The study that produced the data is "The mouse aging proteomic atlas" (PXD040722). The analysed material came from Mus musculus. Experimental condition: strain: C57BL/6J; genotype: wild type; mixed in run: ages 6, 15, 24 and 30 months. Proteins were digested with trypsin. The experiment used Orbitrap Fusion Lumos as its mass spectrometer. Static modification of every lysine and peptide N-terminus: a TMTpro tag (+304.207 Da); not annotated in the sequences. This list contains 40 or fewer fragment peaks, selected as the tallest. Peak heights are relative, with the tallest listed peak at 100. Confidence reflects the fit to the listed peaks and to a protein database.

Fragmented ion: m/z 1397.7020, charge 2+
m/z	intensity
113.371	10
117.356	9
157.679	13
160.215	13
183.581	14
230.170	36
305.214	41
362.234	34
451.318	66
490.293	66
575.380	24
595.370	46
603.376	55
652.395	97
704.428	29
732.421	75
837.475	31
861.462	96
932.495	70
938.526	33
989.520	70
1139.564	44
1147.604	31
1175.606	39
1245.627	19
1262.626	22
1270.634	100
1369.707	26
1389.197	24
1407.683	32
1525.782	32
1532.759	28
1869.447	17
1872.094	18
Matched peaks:
  305.214 whole tag
  362.234 b1
  451.318 y1
  490.293 b2
  575.380 a3
  595.370 y3
  603.376 b3
  652.395 y4
  704.428 a4
  732.421 b4
  837.475 y6
  861.462 b5
  932.495 b6
  938.526 y7
  989.520 b7
  1139.564 y8-NH3
  1147.604 a8
  1175.606 b8
  1262.626 b9
  1270.634 y10
  1369.707 y11
  1389.197 p-NH3^2
  1407.683 b10-H2O
  1532.759 y12
Interpretation: GQIEEAGWSYVGGW(+31.99)TGQGGSK
Estimated confidence: good, 85%
Other possibilities: other - speculative, 15%
Modifications: dioxidation on W14
Monoisotopic mass: 2793.3855 Da
Mass error: +1.4 ppm
Intensity explained: 87%
Backbone bonds with an ion: 16 of 20
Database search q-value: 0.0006
Organism: Mus musculus
Residues whose order the peaks leave open: G12-W14, G16-Q17, G19-S20